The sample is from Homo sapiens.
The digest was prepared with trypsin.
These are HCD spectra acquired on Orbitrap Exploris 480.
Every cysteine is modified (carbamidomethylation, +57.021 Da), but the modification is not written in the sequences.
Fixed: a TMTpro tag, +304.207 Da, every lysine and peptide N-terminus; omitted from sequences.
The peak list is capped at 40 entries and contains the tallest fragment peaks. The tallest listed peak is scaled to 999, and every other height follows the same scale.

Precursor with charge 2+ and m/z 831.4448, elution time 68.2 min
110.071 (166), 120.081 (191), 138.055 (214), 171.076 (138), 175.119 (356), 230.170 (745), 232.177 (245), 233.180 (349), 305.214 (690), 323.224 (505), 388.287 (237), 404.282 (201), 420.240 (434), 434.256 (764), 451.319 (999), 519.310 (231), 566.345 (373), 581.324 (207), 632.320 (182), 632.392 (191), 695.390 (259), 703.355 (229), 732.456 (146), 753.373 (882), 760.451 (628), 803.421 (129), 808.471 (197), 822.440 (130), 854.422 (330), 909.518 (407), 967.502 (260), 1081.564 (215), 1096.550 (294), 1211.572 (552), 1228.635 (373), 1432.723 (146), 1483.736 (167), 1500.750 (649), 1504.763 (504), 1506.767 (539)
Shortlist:
* EFGN[Deamidated]TLEDK (confident)
Mods: deamidation on N4; Mass error: -3.3 ppm; Backbone bonds with an ion: 7 of 8; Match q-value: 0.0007; Protein: Apolipoprotein C-I (APOC1, P02654); Protein positions: 39-47; Organism: Homo sapiens; Neutral mass: 1660.875 Da; Order not fixed by the main ion series: G3-N4
Explained peaks: 120.08 [imm F] | 305.21 [tag ion] | 434.26 [b1] | 451.32 [y1] | 566.35 [y2] | 581.32 [b2] | 695.39 [y3] | 753.37 [b4] | 808.47 [y4] | 822.44 [precursor-H2O++] | 854.42 [b5] | 909.52 [y5] | 967.50 [b6] | 1081.56 [y7] | 1096.55 [b7] | 1211.57 [b8] | 1228.64 [y8]